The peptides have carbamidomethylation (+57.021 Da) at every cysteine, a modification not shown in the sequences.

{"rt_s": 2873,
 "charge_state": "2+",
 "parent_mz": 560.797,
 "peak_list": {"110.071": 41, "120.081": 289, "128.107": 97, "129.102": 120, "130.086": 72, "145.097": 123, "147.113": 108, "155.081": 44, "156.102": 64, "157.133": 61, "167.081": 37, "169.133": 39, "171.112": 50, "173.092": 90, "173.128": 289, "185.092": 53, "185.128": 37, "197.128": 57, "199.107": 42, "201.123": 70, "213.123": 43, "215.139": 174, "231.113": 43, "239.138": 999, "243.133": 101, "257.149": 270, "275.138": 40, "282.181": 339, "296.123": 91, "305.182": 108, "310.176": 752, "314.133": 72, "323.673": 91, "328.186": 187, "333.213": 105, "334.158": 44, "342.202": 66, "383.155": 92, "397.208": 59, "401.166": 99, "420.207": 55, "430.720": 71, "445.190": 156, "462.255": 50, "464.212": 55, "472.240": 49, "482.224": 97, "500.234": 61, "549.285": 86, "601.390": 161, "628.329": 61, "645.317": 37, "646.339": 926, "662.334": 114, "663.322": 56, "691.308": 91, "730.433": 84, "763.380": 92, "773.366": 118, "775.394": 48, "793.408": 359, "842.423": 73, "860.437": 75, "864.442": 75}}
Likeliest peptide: [Acetyl]-LTAFPSESVK 0.99
Theoretical neutral mass: 1119.5812 Da | Share of listed intensity explained: 64% | Measured neutral mass: 1119.579 Da | Order taken from the database: S8-V9
Fragment matches: [(120.081, "imm. F"), (128.107, "a1"), (129.102, "y1-H2O"), (130.086, "y1-NH3"), (145.097, "int. TA-CO"), (147.113, "y1"), (155.081, "int. TA-H2O"), (156.102, "b1"), (167.081, "int. PS-H2O"), (173.092, "int. TA"), (185.092, "int. PS"), (239.138, "b2-H2O"), (257.149, "b2"), (296.123, "int. PSE-H2O"), (310.176, "b3-H2O"), (314.133, "int. PSE"), (323.673, "y6++"), (328.186, "b3"), (333.213, "y3"), (397.208, "y7++"), (401.166, "int. PSES"), (462.255, "y4"), (500.234, "int. PSESV"), (549.285, "y5"), (628.329, "y6-H2O"), (646.339, "y6"), (775.394, "y7-H2O"), (793.408, "y7"), (864.442, "y8")]

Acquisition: Sample species: Homo sapiens. Proteins were subjected to digestion with trypsin. These are HCD spectra.